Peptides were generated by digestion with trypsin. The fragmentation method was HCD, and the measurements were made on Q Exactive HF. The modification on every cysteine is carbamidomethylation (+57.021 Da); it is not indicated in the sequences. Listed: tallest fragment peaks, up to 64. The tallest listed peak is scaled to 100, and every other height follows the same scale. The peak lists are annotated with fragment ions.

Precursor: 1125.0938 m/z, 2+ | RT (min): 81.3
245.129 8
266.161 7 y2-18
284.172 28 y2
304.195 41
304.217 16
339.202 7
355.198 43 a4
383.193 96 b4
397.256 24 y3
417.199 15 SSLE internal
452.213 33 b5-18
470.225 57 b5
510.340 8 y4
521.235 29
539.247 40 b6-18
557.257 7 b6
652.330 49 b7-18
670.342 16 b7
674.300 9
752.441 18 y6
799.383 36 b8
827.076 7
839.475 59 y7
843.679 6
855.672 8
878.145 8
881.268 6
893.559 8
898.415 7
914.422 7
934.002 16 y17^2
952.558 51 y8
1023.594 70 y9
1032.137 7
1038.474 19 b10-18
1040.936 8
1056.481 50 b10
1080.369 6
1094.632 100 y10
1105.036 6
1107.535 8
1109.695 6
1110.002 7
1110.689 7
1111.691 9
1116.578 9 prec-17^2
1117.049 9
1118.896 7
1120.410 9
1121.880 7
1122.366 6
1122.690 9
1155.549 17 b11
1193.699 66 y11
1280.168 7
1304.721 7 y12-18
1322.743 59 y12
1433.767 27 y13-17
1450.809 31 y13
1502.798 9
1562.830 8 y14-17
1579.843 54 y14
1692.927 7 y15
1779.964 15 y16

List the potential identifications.
  [-17.0265]-QSALSSLEQEVAALSNQILHK - 0.99